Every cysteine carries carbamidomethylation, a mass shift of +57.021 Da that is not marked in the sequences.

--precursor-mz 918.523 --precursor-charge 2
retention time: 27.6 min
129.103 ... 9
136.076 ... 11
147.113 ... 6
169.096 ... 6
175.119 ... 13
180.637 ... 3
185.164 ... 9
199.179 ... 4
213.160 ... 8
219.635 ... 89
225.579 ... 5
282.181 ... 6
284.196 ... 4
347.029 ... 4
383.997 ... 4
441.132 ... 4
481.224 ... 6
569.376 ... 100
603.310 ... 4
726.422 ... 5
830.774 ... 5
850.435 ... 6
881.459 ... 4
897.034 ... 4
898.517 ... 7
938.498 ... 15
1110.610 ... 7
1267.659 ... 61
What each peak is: 169.096: internal PA | 175.119: y1 | 185.164: a2 | 213.160: b2 | 282.181: internal PAL | 284.196: b3 | 569.376: y5 | 726.422: b7 | 938.498: b9 | 1110.610: y10 | 1267.659: b12
Best hit: VIAATNRPDTLDPALLR
Conf.: very likely
Molecular formula: C80H138N24O25
Calculated monoisotopic mass: 1835.0265 Da
Explained intensity: 57%
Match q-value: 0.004
Protein match: 26S protease regulatory subunit 6A, putative (PF3D7_1130400, Q8II60)
Residues: 328-344
Taxon: Plasmodium falciparum
Order not shown by the fragments: V1-I2, A4-R7, P8-D9, T10-D12, P13-L16

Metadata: Biological source: Plasmodium falciparum 3D7. Proteolytic enzyme: trypsin. Instrument: Q Exactive HF, HCD.